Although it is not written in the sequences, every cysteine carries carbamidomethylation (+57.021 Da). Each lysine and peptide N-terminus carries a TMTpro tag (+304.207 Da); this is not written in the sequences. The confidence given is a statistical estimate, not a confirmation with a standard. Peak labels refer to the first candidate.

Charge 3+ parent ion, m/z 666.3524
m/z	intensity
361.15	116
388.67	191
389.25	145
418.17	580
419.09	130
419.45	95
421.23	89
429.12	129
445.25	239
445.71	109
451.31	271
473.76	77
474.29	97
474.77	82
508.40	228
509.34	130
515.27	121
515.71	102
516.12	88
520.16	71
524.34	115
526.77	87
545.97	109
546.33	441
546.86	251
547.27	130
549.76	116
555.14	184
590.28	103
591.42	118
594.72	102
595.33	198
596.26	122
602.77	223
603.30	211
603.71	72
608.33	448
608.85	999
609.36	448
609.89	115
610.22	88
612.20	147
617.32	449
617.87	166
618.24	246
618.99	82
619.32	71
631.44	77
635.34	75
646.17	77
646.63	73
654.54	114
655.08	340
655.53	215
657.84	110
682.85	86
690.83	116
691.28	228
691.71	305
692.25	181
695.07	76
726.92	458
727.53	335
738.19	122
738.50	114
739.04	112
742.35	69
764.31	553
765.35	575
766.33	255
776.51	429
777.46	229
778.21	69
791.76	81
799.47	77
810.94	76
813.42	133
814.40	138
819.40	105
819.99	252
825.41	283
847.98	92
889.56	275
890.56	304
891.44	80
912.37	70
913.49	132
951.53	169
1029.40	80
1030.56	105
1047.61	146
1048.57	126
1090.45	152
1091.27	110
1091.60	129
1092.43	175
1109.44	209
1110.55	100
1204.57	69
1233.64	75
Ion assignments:
ion	m/z
y3	361.15
y4	418.17
y5	546.33
y6	617.32
y7	764.31
b4	776.51
b5	889.56
b6²⁺	473.76
b7	1047.61
b7²⁺	524.34
b8	1233.64
b9²⁺	690.83
y11-NH3	1204.57
b8-H2O²⁺	608.33
a3	635.34
y4 13C	419.09
b4 13C	777.46
Best hit: TEQIIGTWFAQGGER, 0.99
PTMs: only the fixed ones
Calculated monoisotopic mass: 1996.0339 Da
Share of listed intensity explained: 24%
Bonds covered: 9 of 14
Protein: L-fuco-beta-pyranose dehydrogenase (KY5_3612, A0A291QA16)
Taxon: Streptomyces formicae
Precursor neutral mass: 1996.035 Da

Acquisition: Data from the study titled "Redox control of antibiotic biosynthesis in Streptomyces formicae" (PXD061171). Biological source: Streptomyces formicae. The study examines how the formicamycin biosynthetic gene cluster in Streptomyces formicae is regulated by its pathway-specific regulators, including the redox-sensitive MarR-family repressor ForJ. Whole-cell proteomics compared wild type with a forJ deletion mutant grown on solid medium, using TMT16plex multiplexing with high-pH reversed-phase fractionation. Sample details: material: whole-cell biomass; medium: SFM agar; time: 5 days growth. Peptides were generated by digestion with trypsin. MS/MS on Orbitrap Eclipse, fragmentation by CID. Fragment masses are of low resolution, good to about 0.5 m/z.